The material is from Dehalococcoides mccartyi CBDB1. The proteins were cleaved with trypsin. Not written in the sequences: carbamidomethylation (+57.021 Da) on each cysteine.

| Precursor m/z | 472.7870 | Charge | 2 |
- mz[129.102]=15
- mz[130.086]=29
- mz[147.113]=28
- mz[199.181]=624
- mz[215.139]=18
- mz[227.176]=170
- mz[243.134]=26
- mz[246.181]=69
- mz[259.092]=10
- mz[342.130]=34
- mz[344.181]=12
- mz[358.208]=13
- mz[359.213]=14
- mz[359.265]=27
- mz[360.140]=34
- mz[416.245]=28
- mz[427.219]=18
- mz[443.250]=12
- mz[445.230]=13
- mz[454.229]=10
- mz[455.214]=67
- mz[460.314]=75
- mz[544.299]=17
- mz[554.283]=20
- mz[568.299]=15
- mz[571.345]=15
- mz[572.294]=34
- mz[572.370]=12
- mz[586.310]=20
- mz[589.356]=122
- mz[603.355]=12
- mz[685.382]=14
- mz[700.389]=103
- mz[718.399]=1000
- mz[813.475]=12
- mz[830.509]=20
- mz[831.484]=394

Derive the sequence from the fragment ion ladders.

Precursor m/z 472.7870 at 2+ works out to 943.559 Da neutral mass.

With water plus a proton (19.018) as the starting point, the y ladder from the C-terminus reads:
y1 147.113: +128.095 = K
y2 246.181: +99.068 = V
y3 359.265: +113.084 = L/I
y4 460.314: +101.049 = T
y5 589.356: +129.042 = E
y6 718.399: +129.043 = E
y7 831.484: +113.085 = L/I
The whole peptide (MH+) lies 113.08 above the last y ion, matching L/I

The b ions, taken from the N-terminus, build up from a proton (1.007):
b2 227.176: +226.169 = maybe L/I + L/I
b 586.310: +359.134 = residues not identified by this step
MH+ less water exceeds the last b ion by 340.25, corresponding to residues not identified by this step

With a calculated mass of 943.559 Da, LLEETLVK is the matched peptide. Caveat: nothing in these steps tells L from I.

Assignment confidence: very strong, 99%
Explained peaks:
- y1+, 147.11
- y2+, 246.18
- y3+, 359.27
- y4+, 460.31
- y5+, 589.36
- y6+, 718.40
- y7+, 831.48
- y7++, 416.25
- b2+, 227.18
- b5+, 586.31
- y1-H2O+, 129.10
- y1-NH3+, 130.09
- y5-H2O+, 571.35
- y6-H2O+, 700.39
- y7-H2O+, 813.48
- b5-H2O+, 568.30
- a2+, 199.18
- int. TL, 215.14
- int. LE, 243.13
- int. EE, 259.09
- int. EET-H2O, 342.13
- int. ETL, 344.18
- int. EET, 360.14
- int. ETLV, 443.25